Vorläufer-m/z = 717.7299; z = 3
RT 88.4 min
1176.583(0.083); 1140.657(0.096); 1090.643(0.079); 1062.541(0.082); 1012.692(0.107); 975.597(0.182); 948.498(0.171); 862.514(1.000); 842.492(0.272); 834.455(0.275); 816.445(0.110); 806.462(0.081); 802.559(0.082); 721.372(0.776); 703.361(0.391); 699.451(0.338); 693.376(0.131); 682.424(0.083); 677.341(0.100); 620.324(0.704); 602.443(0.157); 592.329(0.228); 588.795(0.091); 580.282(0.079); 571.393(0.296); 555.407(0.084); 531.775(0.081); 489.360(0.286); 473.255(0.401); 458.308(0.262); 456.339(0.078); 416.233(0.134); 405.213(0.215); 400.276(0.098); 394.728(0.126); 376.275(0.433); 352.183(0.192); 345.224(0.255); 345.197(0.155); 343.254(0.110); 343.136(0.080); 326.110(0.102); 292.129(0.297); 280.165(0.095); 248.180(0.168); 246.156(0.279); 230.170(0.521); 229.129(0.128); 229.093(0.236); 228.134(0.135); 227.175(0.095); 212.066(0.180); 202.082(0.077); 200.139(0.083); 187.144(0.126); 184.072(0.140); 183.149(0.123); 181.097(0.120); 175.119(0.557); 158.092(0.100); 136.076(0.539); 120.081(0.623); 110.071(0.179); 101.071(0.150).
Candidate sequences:
1) [TMT6plex]-DAGFTLNNNIYQLLVAR | firm
Modifications: a TMT 6/10/11-plex tag on the N-terminus
Calculated monoisotopic mass: 2150.1687 Da
Error: -0.4 ppm
Protein match: calpain-2 (CAPN11, I3JJX0)
Protein positions: 630-646
Taxon: Oreochromis niloticus
Precursor neutral mass: 2150.168 Da
Peak annotations:
1176.583(0.083) (b9); 1140.657(0.096) (n/a); 1090.643(0.079) (n/a); 1062.541(0.082) (b8); 1012.692(0.107) (n/a); 975.597(0.182) (y8); 948.498(0.171) (b7); 862.514(1.000) (y7); 842.492(0.272) (n/a); 834.455(0.275) (b6); 816.445(0.110) (b6-H2O); 806.462(0.081) (a6); 802.559(0.082) (n/a); 721.372(0.776) (b5); 703.361(0.391) (b5-H2O); 699.451(0.338) (y6); 693.376(0.131) (a5); 682.424(0.083) (y6-NH3); 677.341(0.100) (n/a); 620.324(0.704) (b4); 602.443(0.157) (n/a); 592.329(0.228) (a4); 588.795(0.091) (n/a); 580.282(0.079) (n/a); 571.393(0.296) (y5); 555.407(0.084) (n/a); 531.775(0.081) (n/a); 489.360(0.286) (n/a); 473.255(0.401) (b3); 458.308(0.262) (y4); 456.339(0.078) (n/a); 416.233(0.134) (b2); 405.213(0.215) (internal IYQ); 400.276(0.098) (n/a); 394.728(0.126) (n/a); 376.275(0.433) (n/a); 352.183(0.192) (n/a); 345.224(0.255) (y3); 345.197(0.155) (b1); 343.254(0.110) (n/a); 343.136(0.080) (internal NNN); 326.110(0.102) (n/a); 292.129(0.297) (internal YQ); 280.165(0.095) (n/a); 248.180(0.168) (n/a); 246.156(0.279) (y2); 230.170(0.521) (intact tag); 229.129(0.128) (y2-NH3); 229.093(0.236) (internal NN); 228.134(0.135) (internal LN); 227.175(0.095) (internal LL); 212.066(0.180) (n/a); 202.082(0.077) (n/a); 200.139(0.083) (internal LN-CO); 187.144(0.126) (n/a); 184.072(0.140) (n/a); 183.149(0.123) (n/a); 181.097(0.120) (n/a); 175.119(0.557) (y1); 158.092(0.100) (y1-NH3); 136.076(0.539) (Y immonium); 120.081(0.623) (F immonium); 110.071(0.179) (n/a); 101.071(0.150) (Q immonium).

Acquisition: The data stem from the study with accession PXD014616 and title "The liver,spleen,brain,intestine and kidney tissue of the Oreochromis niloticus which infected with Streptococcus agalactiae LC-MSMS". Species: Oreochromis niloticus niloticus. Experimental condition: fraction: 10. Cleaved with trypsin. Tandem mass spectra were obtained on Q Exactive by means of HCD fragmentation.